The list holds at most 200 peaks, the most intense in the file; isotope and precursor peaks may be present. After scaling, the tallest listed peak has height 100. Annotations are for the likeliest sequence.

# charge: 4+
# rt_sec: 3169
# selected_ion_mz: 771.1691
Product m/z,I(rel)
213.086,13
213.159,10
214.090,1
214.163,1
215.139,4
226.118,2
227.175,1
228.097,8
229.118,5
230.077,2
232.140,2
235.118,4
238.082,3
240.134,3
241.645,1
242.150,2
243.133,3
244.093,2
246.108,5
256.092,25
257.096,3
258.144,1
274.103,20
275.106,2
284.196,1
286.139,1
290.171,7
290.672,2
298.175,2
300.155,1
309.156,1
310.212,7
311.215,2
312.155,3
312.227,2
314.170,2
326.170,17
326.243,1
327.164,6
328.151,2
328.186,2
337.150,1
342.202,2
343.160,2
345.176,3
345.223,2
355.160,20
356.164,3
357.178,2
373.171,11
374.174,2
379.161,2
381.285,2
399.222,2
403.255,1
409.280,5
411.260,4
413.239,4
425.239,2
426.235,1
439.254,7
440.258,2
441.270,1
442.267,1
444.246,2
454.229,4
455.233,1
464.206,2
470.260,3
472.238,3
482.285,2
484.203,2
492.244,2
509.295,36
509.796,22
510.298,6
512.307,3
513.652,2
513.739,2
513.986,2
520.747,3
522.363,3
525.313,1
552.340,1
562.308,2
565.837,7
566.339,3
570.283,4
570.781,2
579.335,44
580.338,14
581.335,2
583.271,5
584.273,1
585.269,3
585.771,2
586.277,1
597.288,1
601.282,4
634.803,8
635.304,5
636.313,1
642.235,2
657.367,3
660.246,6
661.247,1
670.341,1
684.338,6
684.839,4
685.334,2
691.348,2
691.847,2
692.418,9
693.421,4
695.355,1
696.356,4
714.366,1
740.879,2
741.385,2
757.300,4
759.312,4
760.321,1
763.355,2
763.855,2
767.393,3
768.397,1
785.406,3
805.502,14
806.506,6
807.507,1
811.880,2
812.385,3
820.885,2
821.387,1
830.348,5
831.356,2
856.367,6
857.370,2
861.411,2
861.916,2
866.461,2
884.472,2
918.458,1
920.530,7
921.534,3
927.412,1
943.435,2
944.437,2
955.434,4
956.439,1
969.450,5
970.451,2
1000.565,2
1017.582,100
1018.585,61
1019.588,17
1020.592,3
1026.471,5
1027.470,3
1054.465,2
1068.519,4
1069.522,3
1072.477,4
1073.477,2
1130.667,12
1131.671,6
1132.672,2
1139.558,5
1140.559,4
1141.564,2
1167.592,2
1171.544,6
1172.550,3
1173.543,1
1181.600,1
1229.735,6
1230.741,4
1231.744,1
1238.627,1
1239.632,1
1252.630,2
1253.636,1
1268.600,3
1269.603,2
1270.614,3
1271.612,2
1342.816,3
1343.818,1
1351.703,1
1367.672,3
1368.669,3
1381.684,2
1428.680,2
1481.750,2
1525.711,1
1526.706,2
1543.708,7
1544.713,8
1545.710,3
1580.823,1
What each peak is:
232.140 → y(2) +GR
345.223 → y(3) +L
482.285 → y(4) +H
241.645 → y(4)^2
579.335 → y(5) +P
290.171 → y(5)^2
692.418 → y(6) +L
805.502 → y(7) +I
403.255 → y(7)^2
920.530 → y(8) +D
1017.582 → y(9) +P
509.295 → y(9)^2
1130.667 → y(10) +I
565.837 → y(10)^2
1229.735 → y(11) +V
1342.816 → y(12) +L
513.652 → y(14)^3 +PV
274.103 → b(3) +DGT
373.171 → b(4) +V
472.238 → b(5) +V
601.282 → b(6) +E
714.366 → b(7) +I
785.406 → b(8) +A
884.472 → b(9) +V
1428.680 → b(14)
1543.708 → b(15) +D
820.885 → b(16)^2 +P
562.308 → y(5)-NH3
1000.565 → y(9)-NH3
256.092 → b(3)-H2O
355.160 → b(4)-H2O
454.229 → b(5)-H2O
583.271 → b(6)-H2O
696.356 → b(7)-H2O
767.393 → b(8)-H2O
866.461 → b(9)-H2O
1167.592 → b(12)-NH3
1525.711 → b(15)-H2O
763.355 → b(15)-H2O^2
811.880 → b(16)-H2O^2
861.411 → b(17)-H2O^2
246.108 → a(3)
345.176 → a(4)
444.246 → a(5)
213.086 → internal DP
213.159 → internal VL
215.139 → internal EI-CO
227.175 → internal IL
229.118 → internal VE
235.118 → internal PH
240.134 → internal GTV-H2O
243.133 → internal EI
258.144 → internal GTV
284.196 → internal IAV
310.212 → internal PVL
312.155 → internal DPV
312.227 → internal VLV
314.170 → internal EIA
326.170 → internal IPD
326.243 → internal LVI
328.186 → internal VVE
342.202 → internal VEI
343.160 → internal AVGD
409.280 → internal PVLV
413.239 → internal VEIA
425.239 → internal DPVL
439.254 → internal IPDI
441.270 → internal VVEI
522.363 → internal PVLVI
214.090 → internal DP 13C
214.163 → internal VL 13C
257.096 → b(3)-H2O 13C
275.106 → b(3) 13C
290.672 → y(5)^2 13C
311.215 → internal PVL 13C
356.164 → b(4)-H2O 13C
374.174 → b(4) 13C
440.258 → internal IPDI 13C
455.233 → b(5)-H2O 13C
509.796 → y(9)^2 13C
510.298 → y(9)^2 13C2
513.986 → y(14)^3 13C
566.339 → y(10)^2 13C
580.338 → y(5) 13C
584.273 → b(6)-H2O 13C
693.421 → y(6) 13C
763.855 → b(15)-H2O^2 13C
768.397 → b(8)-H2O 13C
806.506 → y(7) 13C
807.507 → y(7) 13C2
812.385 → b(16)-H2O^2 13C
821.387 → b(16)^2 13C
861.916 → b(17)-H2O^2 13C
921.534 → y(8) 13C
1018.585 → y(9) 13C
1019.588 → y(9) 13C2
1020.592 → y(9) 13C3
1131.671 → y(10) 13C
1132.672 → y(10) 13C2
1230.741 → y(11) 13C
1231.744 → y(11) 13C2
1343.818 → y(12) 13C
1526.706 → b(15)-H2O 13C
1544.713 → b(15) 13C
1545.710 → b(15) 13C2
Best hit: DGTVVEIAVGDKDEDPVLVIPDILPHLGR
Reliability: very strong, 99%
Not ruled out: none found
Mods: none
Molecular formula: C137H225N35O45
Precursor error: +2.6 ppm
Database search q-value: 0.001
Protein match: M18 family aminopeptidase (lap, B5Y7J5)
Residues: 147-175
Cleavage: one end was not made by the enzyme
Order not shown by the fragments: D1-T3, G10-E14, G28-R29

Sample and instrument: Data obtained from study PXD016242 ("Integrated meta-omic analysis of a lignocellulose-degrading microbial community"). Experimental condition: organism: SEM1b microbial consortium (Ruminiclostridium thermocellum, Coprothermobacter proteolyticus, Methanothermobacter thermautotrophicus and others); material: cells from culture; medium: spruce cellulose medium; time: 18 h. Proteins were proteolysed with trypsin. Note that the data were acquired on Q Exactive with HCD fragmentation.